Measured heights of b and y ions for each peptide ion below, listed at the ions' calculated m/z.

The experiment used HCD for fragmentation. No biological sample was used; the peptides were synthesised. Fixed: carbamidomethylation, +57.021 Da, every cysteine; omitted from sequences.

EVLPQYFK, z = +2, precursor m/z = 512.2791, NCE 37
147.113 24 y1
229.118 42 b2
294.181 22 y2
341.682 46 y5^2
457.245 53 y3
585.303 19 y4
682.356 100 y5
795.440 16 y6

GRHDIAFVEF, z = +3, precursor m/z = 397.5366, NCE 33
166.086 92 y1
214.130 3 b2
233.611 16 b4^2
290.154 26 b5^2
295.129 1 y2
325.672 40 b6^2
351.189 2 b3
399.206 17 b7^2
448.741 1 b8^2
466.216 52 b4
579.300 24 b5
650.337 100 b6
797.405 65 b7
896.474 5 b8

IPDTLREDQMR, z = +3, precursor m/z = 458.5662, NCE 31
175.119 3 y1
211.144 1 b2
306.159 1 y2
417.698 1 y6^2
427.219 1 b4
434.218 6 y3
474.240 1 y7^2
524.764 24 y8^2
549.245 1 y4
582.277 34 y9^2
630.804 100 y10^2
678.288 1 y5

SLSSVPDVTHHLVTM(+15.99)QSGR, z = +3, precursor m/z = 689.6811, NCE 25
175.119 1 y1
201.123 14 b2
288.155 5 b3
375.187 1 b4
474.256 3 b5
641.820 3 y11^2
691.354 3 y12^2
695.314 1 y6
748.867 1 y13^2
797.394 100 y14^2
846.928 7 y15^2
890.444 16 y16^2
933.960 60 y17^2
1044.526 1 y9

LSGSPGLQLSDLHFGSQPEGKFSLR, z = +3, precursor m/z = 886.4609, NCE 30
175.119 78 y1
201.123 45 b2
258.145 23 b3
345.177 28 b4
467.261 17 y8^2
522.303 13 y4
676.852 24 y12^2
707.420 18 y6
740.394 11 b8
745.381 32 y13^2
801.923 40 y14^2
859.436 22 y15^2
902.952 37 y16^2
933.515 99 y8
959.495 42 y17^2
1023.524 42 y18^2
1061.574 13 y9
1108.577 36 y20^2
1148.606 33 y10
1157.103 100 y21^2
1205.627 60 y11
1229.130 14 y23^2
1272.646 25 y24^2
1352.696 43 y12
1489.755 17 y13

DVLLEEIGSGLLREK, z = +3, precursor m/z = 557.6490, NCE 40
147.113 7 y1
215.103 64 b2
328.187 17 b3
358.227 3 y6^2
401.743 6 y7^2
430.253 12 y8^2
432.257 10 y3
441.271 1 b4
486.795 15 y9^2
545.341 15 y4
551.317 8 y10^2
615.838 16 y11^2
658.425 5 y5
672.380 12 y12^2
715.446 22 y6
728.922 5 y13^2
802.478 22 y7
859.500 100 y8
972.584 33 y9
1101.626 17 y10
1230.669 13 y11
1343.753 1 y12

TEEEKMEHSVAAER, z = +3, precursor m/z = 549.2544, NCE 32
175.119 30 y1
231.098 100 b2
304.162 4 y2
360.140 14 b3
375.199 16 y3
385.201 20 y7^2
439.184 1 b7^2
446.236 75 y4
449.723 5 y8^2
489.183 5 b4
507.713 20 b8^2
515.243 20 y9^2
545.304 53 y5
551.229 18 b9^2
579.290 46 y10^2
600.764 3 b10^2
617.278 2 b5
632.336 95 y6
636.282 3 b11^2
643.812 38 y11^2
671.801 2 b12^2
708.333 88 y12^2
736.322 1 b13^2
748.318 3 b6
769.395 28 y7
772.854 21 y13^2
877.361 7 b7
898.438 19 y8
1014.420 2 b8
1029.478 16 y9
1157.573 2 y10

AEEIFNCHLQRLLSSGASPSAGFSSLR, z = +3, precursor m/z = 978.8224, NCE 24
175.119 12 y1
201.087 14 b2
330.130 19 b3
666.357 16 y6
699.833 22 b11^2
756.375 57 b12^2
812.917 80 b13^2
846.955 18 y17^2
856.433 60 b14^2
899.949 22 b15^2
910.984 23 y18^2
921.479 91 y9
928.460 22 b16^2
963.978 60 b17^2
967.526 25 y19^2
1007.494 100 b18^2
1008.511 66 y10
1036.056 18 y20^2
1079.548 17 y11
1116.071 19 y21^2
1135.055 18 b21^2
1136.569 39 y12
1173.093 28 y22^2
1223.601 35 y13
1246.627 51 y23^2
1310.634 56 y14
1423.718 14 y15

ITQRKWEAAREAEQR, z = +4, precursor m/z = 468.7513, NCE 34
175.119 3 y1
215.139 1 b2
287.151 1 y7^3
303.178 11 y2
394.704 1 y6^2
407.240 1 b6^2
430.223 1 y7^2
432.220 1 y3
458.569 1 y11^3
465.741 10 y8^2
471.761 1 b7^2
499.299 1 b4
503.257 2 y4
510.603 2 y12^3
523.943 1 b13^3
530.263 8 y9^2
542.799 1 b9^2
553.289 26 y13^3
566.629 2 b14^3
586.971 100 y14^3
623.302 5 y10^2
627.394 1 b5
632.300 2 y5
687.350 3 y11^2
785.410 1 b13^2
829.430 1 y13^2

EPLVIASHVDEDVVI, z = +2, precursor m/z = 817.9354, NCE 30
132.102 23 y1
227.103 10 b2
231.170 100 y2
340.187 12 b3
439.255 23 b4
653.320 90 b12^2
702.854 15 b13^2
946.536 19 b9
1305.632 82 b12
1404.701 56 b13